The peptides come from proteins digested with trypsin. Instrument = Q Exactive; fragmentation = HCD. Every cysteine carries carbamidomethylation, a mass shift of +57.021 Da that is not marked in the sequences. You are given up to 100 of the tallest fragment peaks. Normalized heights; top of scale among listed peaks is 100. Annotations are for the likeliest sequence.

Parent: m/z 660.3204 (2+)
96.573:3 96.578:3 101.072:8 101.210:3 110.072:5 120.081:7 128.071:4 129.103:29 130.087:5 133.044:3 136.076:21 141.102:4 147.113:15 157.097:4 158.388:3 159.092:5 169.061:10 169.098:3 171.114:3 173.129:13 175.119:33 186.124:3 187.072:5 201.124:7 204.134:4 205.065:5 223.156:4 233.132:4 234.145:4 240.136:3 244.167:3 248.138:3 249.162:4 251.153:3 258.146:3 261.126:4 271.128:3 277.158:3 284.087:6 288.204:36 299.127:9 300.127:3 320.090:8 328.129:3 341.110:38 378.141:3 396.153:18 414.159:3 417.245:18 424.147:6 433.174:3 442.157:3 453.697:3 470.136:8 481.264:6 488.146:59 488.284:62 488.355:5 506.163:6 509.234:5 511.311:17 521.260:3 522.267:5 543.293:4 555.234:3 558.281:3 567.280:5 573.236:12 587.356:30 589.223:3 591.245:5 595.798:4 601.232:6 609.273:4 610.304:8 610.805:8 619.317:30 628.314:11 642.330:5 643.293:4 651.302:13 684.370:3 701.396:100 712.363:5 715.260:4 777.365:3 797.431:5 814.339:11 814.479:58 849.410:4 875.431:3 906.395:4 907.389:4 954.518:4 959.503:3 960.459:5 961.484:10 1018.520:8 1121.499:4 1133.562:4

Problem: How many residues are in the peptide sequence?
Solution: 12 amino acid residues.

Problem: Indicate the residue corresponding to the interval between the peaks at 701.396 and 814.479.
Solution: A gap of 113.083 fits leucine or isoleucine (L/I), residue mass 113.084.

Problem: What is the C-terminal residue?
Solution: R (arginine).

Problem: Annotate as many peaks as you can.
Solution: y1 at 175.119, y2 at 288.204, y3 at 417.245, y4 at 488.284, y5 at 587.356, y6 at 701.396, y7 at 814.479, y8²⁺ at 481.264, y10 at 1133.562, y10²⁺ at 567.280, y11²⁺ at 595.798, b2 at 187.072, b5 at 506.163, y6-NH3 at 684.370, y10-H2O²⁺ at 558.281, b2-H2O at 169.061, b3-H2O at 284.087, b4-H2O at 341.110, b5-CH4SO at 442.157, b5-H2O at 488.146, b6-H2O at 601.232, b8-H2O at 814.339, precursor-H2O²⁺ at 651.302, internal VA at 171.114, internal GM[Oxidation] at 205.065, internal M[Oxidation]I-CO at 233.132, internal M[Oxidation]I at 261.126, internal N[Deamidated]GM[Oxidation] at 320.090, internal N[Deamidated]GM[Oxidation]I at 433.174

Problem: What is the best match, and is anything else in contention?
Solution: EGN[Deamidated]GM[Oxidation]INVAELR (prob. 99%)

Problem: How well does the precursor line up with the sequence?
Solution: Error in ppm: +5.7 (calculated m/z 660.3166).